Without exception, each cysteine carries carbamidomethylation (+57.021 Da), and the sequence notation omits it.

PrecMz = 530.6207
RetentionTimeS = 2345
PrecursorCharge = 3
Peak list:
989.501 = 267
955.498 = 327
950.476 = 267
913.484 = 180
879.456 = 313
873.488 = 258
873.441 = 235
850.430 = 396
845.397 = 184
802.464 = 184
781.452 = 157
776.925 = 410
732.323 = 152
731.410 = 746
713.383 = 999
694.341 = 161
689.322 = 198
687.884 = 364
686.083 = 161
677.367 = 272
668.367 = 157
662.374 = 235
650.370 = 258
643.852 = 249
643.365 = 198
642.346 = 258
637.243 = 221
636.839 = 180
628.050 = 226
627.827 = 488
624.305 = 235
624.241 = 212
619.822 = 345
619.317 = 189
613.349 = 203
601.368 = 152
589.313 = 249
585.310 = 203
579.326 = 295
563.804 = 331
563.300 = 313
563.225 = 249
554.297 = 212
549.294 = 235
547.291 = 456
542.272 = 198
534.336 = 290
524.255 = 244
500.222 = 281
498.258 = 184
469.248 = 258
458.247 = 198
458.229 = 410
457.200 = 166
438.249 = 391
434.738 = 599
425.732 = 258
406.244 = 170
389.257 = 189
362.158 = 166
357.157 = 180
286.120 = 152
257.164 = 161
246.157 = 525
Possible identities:
- FAVFGLSHALATEAR: firm, 99%
Formula: C73H112N20O20; Precursor mass error: +2.6 ppm; Matched intensity: 38%; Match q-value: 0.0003; Neutral mass: 1588.840 Da; Residues the ladder does not order: F1-V3, G5-L6, A9-L10, A11-E13, A14-R15
Fragment matches: 246.157 is y2, 425.732 is y8-H2O²⁺, 434.738 is y8²⁺, 458.229 is y4-H2O, 469.248 is y9-H2O²⁺, 547.291 is y5, 554.297 is y11-H2O²⁺, 563.300 is y11²⁺, 563.804 is y11²⁺+i, 627.827 is y12-H2O²⁺, 636.839 is y12²⁺, 642.346 is y6-H2O, 677.367 is y13-H2O²⁺, 713.383 is y7-H2O, 731.410 is y7, 955.498 is y9

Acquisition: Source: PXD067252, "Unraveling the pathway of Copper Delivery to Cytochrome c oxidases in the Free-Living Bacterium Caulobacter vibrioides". Sample: Caulobacter vibrioides NA1000. Conditions of this sample: strain: NA1000; material: whole cells. The protein sample was treated with trypsin for digestion. Spectra from timsTOF Pro.